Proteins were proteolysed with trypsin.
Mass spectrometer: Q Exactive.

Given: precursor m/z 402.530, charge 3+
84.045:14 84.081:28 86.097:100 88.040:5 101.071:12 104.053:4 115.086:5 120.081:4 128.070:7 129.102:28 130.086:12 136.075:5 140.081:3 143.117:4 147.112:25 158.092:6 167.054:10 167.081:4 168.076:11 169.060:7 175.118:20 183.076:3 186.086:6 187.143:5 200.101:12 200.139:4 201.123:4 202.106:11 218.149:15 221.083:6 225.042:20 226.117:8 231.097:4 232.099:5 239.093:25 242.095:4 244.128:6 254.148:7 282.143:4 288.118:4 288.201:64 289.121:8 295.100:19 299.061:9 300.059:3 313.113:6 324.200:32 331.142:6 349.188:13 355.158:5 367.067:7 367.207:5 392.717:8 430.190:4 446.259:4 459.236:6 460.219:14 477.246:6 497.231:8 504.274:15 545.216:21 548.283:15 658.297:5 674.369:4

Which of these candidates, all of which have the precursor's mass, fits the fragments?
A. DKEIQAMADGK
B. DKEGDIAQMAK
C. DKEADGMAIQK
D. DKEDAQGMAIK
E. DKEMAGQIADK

B, peptide DKEGDIAQMAK.

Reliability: very strong, 99%
Fragment annotation: 147.112 (y_1) | 218.149 (y_2) | 349.188 (y_3) | 477.246 (y_4) | 548.283 (y_5) | 244.128 (b_2) | 430.190 (b_4) | 545.216 (b_5) | 658.297 (b_6) | 129.102 (y_1-H2O) | 130.086 (y_1-NH3) | 200.139 (y_2-H2O) | 201.123 (y_2-NH3) | 459.236 (y_4-H2O) | 460.219 (y_4-NH3) | 226.117 (b_2-H2O) | 355.158 (b_3-H2O) | 88.040 (a_1) | 331.142 (int. AQM) | 84.045 (imm. E-H2O) | 84.081 (imm. K-NH3) | 86.097 (imm. L/I) | 101.071 (imm. Q) | 104.053 (imm. M)